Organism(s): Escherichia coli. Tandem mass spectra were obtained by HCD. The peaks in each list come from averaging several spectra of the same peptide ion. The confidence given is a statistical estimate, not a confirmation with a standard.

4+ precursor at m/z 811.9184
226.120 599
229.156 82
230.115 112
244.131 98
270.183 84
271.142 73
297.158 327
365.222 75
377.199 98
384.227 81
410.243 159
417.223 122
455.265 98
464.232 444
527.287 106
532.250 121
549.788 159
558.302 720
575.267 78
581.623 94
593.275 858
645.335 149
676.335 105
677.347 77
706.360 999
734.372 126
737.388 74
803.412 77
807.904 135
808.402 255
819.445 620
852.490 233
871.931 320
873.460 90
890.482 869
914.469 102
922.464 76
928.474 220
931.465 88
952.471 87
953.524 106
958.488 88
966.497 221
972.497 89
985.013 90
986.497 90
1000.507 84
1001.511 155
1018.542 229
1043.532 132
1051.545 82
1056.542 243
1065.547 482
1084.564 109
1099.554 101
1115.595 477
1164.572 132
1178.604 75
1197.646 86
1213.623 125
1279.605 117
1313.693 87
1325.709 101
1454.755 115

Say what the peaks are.
- 377.199: y3
- 464.232: y4
- 593.275: y5
- 706.360: y6
- 819.445: y7
- 890.482: y8
- 1018.542: y9
- 1115.595: y10
- 558.302: y10^2
- 1313.693: y12
- 270.183: b3
- 384.227: b4
- 455.265: b5
- 1084.564: b11
- 1197.646: b12
- 1325.709: b13
- 1454.755: b14
- 873.460: b16^2
- 966.497: b18^2
- 1065.547: b20^2
- 1213.623: b23^2
- 575.267: y5-H2O
- 1001.511: y9-NH3
- 549.788: y10-NH3^2
- 1056.542: b20-H2O^2
- 226.120: int(PQ)
- 244.131: int(KD)
- 271.142: int(GVN)
- 297.158: int(PQA)
- 410.243: int(PQAL)

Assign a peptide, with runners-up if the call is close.
IGVNAGSLEKDLQEKYGEPTPQALLESAMR, 99%

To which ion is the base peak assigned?
You are looking at y6 at m/z 706.360, which corresponds to the last 6 residues (LESAMR), charge 1+.

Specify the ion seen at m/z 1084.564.
At m/z 1084.564: b11, corresponding to the first 11 residues (IGVNAGSLEKD), charge 1+.

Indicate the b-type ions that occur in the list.
b3, b4, b5, b11, b12, b13, b14, b16, b18, b20 and b23.

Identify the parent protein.
4-hydroxy-3-methylbut-2-en-1-yl diphosphate synthase (flavodoxin) (ispG, P62620), residues 134 to 163.